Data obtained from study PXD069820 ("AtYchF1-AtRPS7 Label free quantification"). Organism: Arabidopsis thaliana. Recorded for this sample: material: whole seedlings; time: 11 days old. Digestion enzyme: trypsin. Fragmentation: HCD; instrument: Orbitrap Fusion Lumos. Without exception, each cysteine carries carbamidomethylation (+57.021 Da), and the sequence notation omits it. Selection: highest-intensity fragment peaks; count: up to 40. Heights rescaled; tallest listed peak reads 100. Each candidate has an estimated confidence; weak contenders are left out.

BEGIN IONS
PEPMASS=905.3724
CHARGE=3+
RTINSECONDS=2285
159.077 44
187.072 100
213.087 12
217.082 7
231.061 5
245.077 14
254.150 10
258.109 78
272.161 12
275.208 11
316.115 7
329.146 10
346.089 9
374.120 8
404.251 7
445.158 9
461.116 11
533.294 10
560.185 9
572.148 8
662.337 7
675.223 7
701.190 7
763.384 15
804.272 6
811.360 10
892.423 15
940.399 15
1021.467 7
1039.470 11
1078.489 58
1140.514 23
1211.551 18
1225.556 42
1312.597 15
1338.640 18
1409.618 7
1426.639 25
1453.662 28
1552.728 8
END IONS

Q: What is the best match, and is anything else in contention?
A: DAAADEEDDDDVDLFGEETEEEKK
Confidence: almost certain, 99%

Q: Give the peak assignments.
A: 275.208 -> y2 | 404.251 -> y3 | 533.294 -> y4 | 662.337 -> y5 | 763.384 -> y6 | 892.423 -> y7 | 1021.467 -> y8 | 1078.489 -> y9 | 1225.556 -> y10 | 1338.640 -> y11 | 1453.662 -> y12 | 1552.728 -> y13 | 187.072 -> b2 | 258.109 -> b3 | 329.146 -> b4 | 940.399 -> y16-H2O++ | 159.077 -> a2 | 217.082 -> int DE-CO | 231.061 -> int DD | 245.077 -> int DE | 316.115 -> int ADE | 346.089 -> int DDD | 374.120 -> int DEE | 445.158 -> int ADEE | 461.116 -> int DDDD
Likely interfering peptide: GITINTATVEYETENR (2+, m/z 905.95): 272.161 -> b3 | 811.360 -> y6 | 1039.470 -> y8 | 1140.514 -> y9 | 1211.551 -> y10 | 1312.597 -> y11 | 1426.639 -> y12